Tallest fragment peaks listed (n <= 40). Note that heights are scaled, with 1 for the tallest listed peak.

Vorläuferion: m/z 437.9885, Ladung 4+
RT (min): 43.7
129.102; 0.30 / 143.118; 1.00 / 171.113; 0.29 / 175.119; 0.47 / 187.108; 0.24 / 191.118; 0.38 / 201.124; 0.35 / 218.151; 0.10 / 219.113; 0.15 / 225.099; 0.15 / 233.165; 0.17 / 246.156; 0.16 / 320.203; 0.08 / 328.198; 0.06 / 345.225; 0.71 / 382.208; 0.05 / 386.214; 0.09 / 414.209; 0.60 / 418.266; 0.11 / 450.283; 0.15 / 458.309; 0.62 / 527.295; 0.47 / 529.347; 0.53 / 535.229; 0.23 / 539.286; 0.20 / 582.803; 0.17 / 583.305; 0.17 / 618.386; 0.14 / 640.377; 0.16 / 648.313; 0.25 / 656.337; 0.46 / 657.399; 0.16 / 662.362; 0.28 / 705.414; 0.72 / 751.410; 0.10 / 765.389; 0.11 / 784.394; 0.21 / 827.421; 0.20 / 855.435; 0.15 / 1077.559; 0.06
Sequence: AFVGPLSPSKAEDFRK - probable
Calculated mass: 1747.9257 Da | Precursor mass error: -0.5 ppm | Explained intensity: 16% | Bond coverage: 5 of 15 | Taxon: Mus musculus | Measured neutral mass: 1747.925 Da
Peak annotations: 450.283: y3, 765.389: y6, 1077.559: y9, 539.286: y9++, 582.803: y10++, 219.113: b2, 129.102: y1-H2O, 751.410: b8-H2O, 191.118: a2, 583.305: y10++ iso1
Further peaks fit a co-eluting peptide: RQELEQALGIR/3 at m/z 438.25, with 175.119: y1, 345.225: y3, 414.209: b3, 458.309: y4, 527.295: b4, 529.347: y5, 656.337: b5, 657.399: y6, 784.394: b6, 855.435: b7

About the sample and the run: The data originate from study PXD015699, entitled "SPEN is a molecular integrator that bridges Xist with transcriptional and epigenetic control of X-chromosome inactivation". The origin of the sample is Mus musculus. Enzyme: trypsin. Instrument and fragmentation method: Q Exactive HF-X, HCD.